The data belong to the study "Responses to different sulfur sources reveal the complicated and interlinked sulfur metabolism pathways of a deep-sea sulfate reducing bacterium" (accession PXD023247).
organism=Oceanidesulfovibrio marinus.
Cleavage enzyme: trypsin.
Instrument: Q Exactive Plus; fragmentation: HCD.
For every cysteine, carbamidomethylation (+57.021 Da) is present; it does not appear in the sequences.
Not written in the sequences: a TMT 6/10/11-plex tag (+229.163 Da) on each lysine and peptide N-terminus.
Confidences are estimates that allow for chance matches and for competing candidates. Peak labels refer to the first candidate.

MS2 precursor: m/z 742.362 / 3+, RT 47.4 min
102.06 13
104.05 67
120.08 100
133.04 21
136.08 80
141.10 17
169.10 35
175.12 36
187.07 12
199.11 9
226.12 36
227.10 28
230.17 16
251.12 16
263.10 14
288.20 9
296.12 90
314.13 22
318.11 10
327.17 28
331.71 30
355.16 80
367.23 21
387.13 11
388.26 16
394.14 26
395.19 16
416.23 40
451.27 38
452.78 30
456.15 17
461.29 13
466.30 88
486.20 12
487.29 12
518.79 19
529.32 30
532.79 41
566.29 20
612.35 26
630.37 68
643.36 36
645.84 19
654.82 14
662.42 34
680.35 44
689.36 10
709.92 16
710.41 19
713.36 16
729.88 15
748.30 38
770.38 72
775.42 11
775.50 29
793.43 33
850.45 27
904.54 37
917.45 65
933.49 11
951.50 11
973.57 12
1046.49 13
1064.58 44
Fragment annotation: 175.12 y1 | 288.20 y2 | 451.27 y3 | 566.29 y4 | 713.36 y5 | 770.38 y6 | 917.45 y7 | 1046.49 y8 | 416.23 b2 | 529.32 b3 | 630.37 b4 | 793.43 b5 | 850.45 b6 | 951.50 b7 | 612.35 b4-H2O | 775.42 b5-H2O | 933.49 b7-H2O | 102.06 immonium E | 120.08 immonium F | 136.08 immonium Y | 230.17 cleaved tag
Rank 1: ADITYGTNNEFGFDYLR
Probability correct: 0.99
Other candidates: -
Intensity explained: 38%
Cleavages seen: 14 of 16
Source protein: Protein translocase subunit SecA (secA, A0A6P1ZP92)
Position in protein: 172-188
Taxon: Oceanidesulfovibrio marinus
Neutral mass: 2224.064 Da
Order not shown by the fragments: A1-D2